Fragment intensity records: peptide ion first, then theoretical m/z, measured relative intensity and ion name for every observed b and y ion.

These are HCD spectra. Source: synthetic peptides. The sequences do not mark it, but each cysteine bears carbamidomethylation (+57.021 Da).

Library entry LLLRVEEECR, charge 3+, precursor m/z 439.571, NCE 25
175.119 5 y1
227.175 56 b2
248.684 5 b4^2
335.150 27 y2
362.739 3 b6^2
427.261 1 b7^2
464.192 15 y3
489.227 39 y7^2
496.361 3 b4
545.769 999 y8^2
595.429 2 b5
602.311 483 y9^2
722.277 7 y5
724.472 3 b6
821.346 9 y6
853.514 1 b7

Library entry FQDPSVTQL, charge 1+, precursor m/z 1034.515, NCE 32
260.160 140 y2
276.134 440 b2
361.208 222 y3
391.161 999 b3
575.246 128 b5
644.361 544 y6
674.314 381 b6
775.362 131 b7

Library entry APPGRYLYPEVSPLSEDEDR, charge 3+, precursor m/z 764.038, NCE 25
169.097 615 b2
175.119 92 y1
266.150 13 b3
290.146 53 y2
321.672 5 b6^2
375.649 8 y6^2
378.214 87 b7^2
419.188 93 y3
432.191 12 y7^2
459.745 247 b8^2
479.272 8 b5
480.717 999 y8^2
508.272 90 b9^2
524.233 441 y9^2
534.215 78 y4
572.793 550 b10^2
622.327 411 b11^2
642.336 11 b6
663.258 93 y5
665.843 477 b12^2
686.815 460 y12^2
714.370 50 b13^2
750.290 325 y6
755.420 159 b7
768.347 69 y13^2
770.912 46 b14^2
814.428 14 b15^2
863.374 137 y7
918.483 472 b8
936.462 9 b17^2
960.427 847 y8
1012.982 21 y17^2
1047.459 501 y9
1061.508 897 y18^2
1144.579 163 b10
1146.527 166 y10
1243.647 114 b11
1275.570 46 y11
1330.679 123 b12
1372.623 111 y12
1535.686 7 y13

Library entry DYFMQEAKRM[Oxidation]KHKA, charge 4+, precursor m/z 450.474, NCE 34
218.150 321 y2
279.098 196 b2
329.196 48 y8^3
355.209 196 y3
393.724 25 y6^2
414.896 51 y10^3
457.771 72 y7^2
458.576 457 y11^3
493.290 176 y8^2
507.599 500 y12^3
557.811 413 y9^2
561.953 24 y13^3
621.840 999 y10^2
630.339 45 y5
687.361 628 y11^2
760.895 21 y12^2

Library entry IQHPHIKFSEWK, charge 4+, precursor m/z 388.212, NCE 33
147.113 999 y1
242.150 184 b2
333.192 896 y2
358.863 52 y8^3
379.209 214 b3
391.213 199 y9^3
412.719 126 y6^2
436.900 141 y10^3
462.235 111 y3
469.261 136 y7^2
537.790 439 y8^2
549.267 366 y4
586.317 887 y9^2
696.335 617 y5
824.430 369 y6
937.514 198 y7
1074.573 50 y8